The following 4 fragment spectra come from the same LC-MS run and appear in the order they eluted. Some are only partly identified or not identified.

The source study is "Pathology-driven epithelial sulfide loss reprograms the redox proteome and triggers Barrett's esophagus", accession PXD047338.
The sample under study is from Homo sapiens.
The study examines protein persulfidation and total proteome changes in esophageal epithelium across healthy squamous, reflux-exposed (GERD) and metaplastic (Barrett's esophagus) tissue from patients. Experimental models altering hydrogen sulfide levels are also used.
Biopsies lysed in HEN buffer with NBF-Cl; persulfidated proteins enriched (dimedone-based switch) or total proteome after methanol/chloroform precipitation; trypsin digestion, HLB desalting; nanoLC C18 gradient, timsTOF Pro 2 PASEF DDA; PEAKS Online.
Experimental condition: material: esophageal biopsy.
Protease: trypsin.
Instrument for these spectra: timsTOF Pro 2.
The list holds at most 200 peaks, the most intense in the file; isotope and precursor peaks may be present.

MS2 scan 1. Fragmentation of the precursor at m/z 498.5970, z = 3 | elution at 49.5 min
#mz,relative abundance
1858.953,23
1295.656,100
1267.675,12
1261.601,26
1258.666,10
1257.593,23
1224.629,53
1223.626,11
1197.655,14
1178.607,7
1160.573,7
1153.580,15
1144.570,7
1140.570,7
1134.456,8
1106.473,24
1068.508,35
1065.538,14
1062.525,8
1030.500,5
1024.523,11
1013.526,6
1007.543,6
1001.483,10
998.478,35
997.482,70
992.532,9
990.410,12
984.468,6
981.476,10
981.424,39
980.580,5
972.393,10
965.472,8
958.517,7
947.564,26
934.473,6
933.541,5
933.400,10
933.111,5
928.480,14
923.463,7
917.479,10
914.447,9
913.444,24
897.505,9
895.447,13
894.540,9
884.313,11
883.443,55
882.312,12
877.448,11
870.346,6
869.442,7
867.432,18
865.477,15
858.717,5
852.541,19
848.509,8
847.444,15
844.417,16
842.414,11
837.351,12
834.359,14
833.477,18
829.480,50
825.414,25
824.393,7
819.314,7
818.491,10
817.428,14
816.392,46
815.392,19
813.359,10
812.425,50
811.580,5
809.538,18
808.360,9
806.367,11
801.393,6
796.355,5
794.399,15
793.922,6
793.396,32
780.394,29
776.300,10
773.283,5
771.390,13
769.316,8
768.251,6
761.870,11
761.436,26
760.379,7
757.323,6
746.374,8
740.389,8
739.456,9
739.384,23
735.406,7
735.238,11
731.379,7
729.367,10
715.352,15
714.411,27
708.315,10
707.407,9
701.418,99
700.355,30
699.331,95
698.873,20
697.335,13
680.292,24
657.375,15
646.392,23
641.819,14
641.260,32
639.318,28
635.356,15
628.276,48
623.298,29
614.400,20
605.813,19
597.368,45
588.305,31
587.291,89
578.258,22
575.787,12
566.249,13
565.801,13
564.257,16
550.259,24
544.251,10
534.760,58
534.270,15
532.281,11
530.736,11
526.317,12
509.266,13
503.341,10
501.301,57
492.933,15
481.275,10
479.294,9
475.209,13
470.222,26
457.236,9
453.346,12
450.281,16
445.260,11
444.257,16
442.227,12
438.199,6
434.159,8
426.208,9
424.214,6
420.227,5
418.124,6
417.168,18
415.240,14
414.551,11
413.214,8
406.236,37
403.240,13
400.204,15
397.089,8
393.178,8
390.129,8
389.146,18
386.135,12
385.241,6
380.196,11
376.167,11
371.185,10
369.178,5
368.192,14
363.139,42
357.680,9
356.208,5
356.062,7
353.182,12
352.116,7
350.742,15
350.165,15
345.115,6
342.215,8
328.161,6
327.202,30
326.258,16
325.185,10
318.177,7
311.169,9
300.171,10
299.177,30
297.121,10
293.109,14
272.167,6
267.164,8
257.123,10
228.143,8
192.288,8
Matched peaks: 1295.656 (y12), 699.331 (y5), 997.482 (y8), 534.760 (y9++), 883.443 (y7), 1224.629 (y11), 812.425 (y6), 998.478 (y8 M+1), 1068.508 (y9), 327.202 (b4), 492.933 (precursor-NH3+++), 350.165 (y5++), 442.227 (y7++), 575.787 (y10-NH3++), 257.123 (int ANA), 479.294 (b6-H2O), 848.509 (b10-H2O)
Hits:
1) VVAGVANALAHRYH[Oxidation] (confidence 25%)
2) VVAGVANALAH[Oxidation]RYH (confidence 15%)
3) other (confidence 60%)
The site of the modification is ambiguous.

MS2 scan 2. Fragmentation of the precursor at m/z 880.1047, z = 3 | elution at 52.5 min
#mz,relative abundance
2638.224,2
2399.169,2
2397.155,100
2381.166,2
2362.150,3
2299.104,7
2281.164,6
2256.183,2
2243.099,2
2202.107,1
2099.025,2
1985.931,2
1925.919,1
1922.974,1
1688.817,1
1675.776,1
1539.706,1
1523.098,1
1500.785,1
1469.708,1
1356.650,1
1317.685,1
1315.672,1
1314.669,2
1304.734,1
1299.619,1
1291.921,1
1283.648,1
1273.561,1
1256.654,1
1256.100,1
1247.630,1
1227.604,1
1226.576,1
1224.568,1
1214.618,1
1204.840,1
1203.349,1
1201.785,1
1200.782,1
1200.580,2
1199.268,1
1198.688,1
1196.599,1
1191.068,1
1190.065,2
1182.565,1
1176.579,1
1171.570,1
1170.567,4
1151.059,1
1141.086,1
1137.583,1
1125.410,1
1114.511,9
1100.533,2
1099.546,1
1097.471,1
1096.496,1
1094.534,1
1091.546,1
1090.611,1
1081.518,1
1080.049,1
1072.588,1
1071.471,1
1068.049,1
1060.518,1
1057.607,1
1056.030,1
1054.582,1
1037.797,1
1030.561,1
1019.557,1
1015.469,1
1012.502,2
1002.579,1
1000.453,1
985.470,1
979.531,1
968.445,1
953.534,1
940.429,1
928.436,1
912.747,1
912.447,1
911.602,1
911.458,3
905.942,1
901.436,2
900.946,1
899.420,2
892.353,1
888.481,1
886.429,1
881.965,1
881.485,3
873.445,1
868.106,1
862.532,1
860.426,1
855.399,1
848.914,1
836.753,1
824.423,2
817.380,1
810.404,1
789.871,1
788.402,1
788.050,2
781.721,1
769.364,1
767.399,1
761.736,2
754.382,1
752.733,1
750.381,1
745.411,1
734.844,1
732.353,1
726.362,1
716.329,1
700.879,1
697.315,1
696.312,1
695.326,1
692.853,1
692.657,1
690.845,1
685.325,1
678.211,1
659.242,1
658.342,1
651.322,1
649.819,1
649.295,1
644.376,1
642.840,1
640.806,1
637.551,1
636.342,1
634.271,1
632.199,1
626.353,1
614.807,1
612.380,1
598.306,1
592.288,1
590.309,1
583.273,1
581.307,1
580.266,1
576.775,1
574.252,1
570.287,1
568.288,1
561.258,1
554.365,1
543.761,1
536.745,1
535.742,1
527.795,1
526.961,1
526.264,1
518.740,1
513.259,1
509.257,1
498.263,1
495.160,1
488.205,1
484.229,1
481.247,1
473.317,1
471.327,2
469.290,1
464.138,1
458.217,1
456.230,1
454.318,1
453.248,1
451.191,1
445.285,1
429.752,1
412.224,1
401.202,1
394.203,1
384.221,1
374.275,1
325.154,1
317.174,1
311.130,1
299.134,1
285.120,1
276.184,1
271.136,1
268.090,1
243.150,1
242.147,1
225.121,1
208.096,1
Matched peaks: 2397.155 (y24), 1170.567 (y11), 911.458 (y8), 1012.502 (y9), 824.423 (y7), 2099.025 (y20), 471.327 (y4), 2243.099 (y22), 1985.931 (y19), 1190.065 (y24-H2O++), 767.399 (b8), 242.147 (b2), 1171.570 (y11 M+1), 2202.107 (y23-H3PO4), 456.230 (y8++), 1081.518 (y10-H2O), 1283.648 (y12), 692.853 (y13++), 243.150 (b2 M+1), 700.879 (y14-H3PO4++), 299.134 (int PGGS), 453.248 (b5), 374.275 (y3), 554.365 (y5-H3PO4), 750.381 (b8-NH3), 1072.588 (y11-H3PO4), 225.121 (b2-NH3)
Hits:
1) LQPGGSLNANTSNTIASTSATT[Phospho]PVKK (confidence 70%)
2) LQPGGSLNANTSNTIASTSAT[Phospho]TPVKK (confidence 15%)
3) other (confidence 15%)
The site of the modification is ambiguous.

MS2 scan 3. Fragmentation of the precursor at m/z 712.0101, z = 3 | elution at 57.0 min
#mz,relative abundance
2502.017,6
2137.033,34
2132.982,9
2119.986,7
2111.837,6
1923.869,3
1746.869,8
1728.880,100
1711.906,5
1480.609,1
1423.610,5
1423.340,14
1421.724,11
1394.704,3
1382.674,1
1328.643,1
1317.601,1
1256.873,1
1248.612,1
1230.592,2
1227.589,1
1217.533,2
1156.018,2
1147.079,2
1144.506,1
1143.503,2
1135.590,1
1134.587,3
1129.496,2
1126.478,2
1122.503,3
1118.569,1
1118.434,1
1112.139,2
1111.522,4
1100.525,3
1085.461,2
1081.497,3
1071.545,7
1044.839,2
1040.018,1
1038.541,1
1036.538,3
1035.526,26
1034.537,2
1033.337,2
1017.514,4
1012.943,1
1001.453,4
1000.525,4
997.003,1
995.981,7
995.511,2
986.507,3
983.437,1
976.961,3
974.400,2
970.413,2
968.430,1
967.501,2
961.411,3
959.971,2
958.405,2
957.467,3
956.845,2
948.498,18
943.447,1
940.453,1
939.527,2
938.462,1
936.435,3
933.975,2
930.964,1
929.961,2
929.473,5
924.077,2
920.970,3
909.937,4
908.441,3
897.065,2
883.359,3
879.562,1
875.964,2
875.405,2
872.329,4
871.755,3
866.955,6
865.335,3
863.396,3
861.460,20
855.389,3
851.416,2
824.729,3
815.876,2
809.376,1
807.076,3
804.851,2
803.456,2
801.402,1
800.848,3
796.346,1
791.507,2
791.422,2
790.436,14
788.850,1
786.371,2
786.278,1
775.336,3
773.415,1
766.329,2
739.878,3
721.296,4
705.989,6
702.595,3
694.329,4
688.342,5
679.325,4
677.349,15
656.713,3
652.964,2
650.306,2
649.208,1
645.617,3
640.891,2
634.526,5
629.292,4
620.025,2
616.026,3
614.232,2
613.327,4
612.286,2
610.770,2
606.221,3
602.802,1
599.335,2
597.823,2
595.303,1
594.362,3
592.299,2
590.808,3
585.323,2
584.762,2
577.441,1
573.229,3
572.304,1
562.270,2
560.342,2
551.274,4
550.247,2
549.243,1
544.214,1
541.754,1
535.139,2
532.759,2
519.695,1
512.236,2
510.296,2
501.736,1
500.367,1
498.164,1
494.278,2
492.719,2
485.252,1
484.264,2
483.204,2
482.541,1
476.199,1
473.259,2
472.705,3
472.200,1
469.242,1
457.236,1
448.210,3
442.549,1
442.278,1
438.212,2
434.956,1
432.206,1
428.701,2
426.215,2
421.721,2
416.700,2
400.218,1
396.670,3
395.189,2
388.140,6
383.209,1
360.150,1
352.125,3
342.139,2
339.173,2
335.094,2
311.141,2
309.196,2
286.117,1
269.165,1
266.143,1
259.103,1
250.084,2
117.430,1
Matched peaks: 1728.880 (y16-H2O), 1035.526 (y10), 861.460 (y8), 948.498 (y9), 677.349 (y6), 790.436 (y7), 1746.869 (y16), 388.140 (b5), 929.473 (y17-H2O++), 1017.514 (y10-H2O), 1134.587 (y11), 1081.497 (b11-H2O), 775.336 (b8), 986.507 (y19-H2O++), 1036.538 (y10 M+1), 995.511 (y19++), 929.961 (y17-NH3++), 584.762 (b12-H2O++), 339.173 (y6++), 786.371 (b16++), 938.462 (y17++), 773.415 (y7-NH3), 1135.590 (y11 M+1), 259.103 (b4), 983.437 (b10-NH3), 360.150 (a5), 432.206 (y4-H2O), 541.754 (b11-NH3++), 485.252 (int W[Oxidation]KGP)
Hits:
1) GSGGEW[Oxidation]KGPQVSSALNLDTSK (confidence 35%)
2) other (confidence 65%)

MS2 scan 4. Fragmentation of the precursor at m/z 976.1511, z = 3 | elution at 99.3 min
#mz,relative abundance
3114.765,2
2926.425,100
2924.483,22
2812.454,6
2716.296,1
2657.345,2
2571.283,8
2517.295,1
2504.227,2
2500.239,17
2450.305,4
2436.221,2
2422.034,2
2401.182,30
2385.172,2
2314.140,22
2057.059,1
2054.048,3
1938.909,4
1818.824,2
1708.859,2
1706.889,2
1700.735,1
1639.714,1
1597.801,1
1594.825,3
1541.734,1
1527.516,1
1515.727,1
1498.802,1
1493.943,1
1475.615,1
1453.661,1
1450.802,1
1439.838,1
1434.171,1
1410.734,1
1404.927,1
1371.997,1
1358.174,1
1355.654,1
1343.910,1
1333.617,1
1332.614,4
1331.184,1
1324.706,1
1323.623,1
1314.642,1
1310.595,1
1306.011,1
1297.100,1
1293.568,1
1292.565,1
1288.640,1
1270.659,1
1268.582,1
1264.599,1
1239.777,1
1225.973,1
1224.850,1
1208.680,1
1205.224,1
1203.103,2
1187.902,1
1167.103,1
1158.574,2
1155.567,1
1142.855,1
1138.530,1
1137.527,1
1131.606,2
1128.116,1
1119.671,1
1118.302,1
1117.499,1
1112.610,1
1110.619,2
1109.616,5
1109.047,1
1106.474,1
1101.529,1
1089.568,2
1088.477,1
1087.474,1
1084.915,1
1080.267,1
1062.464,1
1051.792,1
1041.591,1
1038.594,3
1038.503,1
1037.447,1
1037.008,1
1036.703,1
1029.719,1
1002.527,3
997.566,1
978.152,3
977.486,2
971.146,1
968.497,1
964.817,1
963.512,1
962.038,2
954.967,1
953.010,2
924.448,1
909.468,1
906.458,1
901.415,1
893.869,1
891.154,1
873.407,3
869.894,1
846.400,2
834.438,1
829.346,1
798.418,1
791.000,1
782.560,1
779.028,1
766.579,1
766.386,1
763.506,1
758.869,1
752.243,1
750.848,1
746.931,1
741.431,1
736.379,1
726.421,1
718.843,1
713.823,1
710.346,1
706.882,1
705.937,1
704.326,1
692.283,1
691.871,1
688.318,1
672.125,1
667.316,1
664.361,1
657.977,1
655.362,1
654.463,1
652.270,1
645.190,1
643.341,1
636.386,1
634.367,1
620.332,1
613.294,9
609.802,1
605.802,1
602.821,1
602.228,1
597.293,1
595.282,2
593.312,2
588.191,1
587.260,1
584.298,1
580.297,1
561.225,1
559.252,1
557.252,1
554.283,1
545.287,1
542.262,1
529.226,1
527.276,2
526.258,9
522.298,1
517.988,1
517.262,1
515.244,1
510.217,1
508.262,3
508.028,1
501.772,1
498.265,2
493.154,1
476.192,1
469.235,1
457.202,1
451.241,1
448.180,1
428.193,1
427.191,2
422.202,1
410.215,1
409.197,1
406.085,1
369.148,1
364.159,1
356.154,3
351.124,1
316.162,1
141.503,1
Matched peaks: 2401.182 (y22), 2314.140 (y21), 2500.239 (y23), 526.258 (b7), 613.294 (b8), 2571.283 (y24), 2812.454 (y27), 1332.614 (b14), 873.407 (b10), 1594.825 (y15), 1038.594 (y9), 2054.048 (y19), 356.154 (b5), 595.282 (b8-H2O), 427.191 (b6), 498.265 (a7), 1333.617 (b14 M+1), 557.252 (int PSSDVA), 1700.735 (b18-H2O), 710.346 (b9), 1109.047 (y20++), 428.193 (b6 M+1), 1358.174 (y26++)
Hits:
1) GGPGSAVSPYPTFNPSSDVAALHK[Formyl]AIMVK (confidence 35%)
2) other (confidence 65%)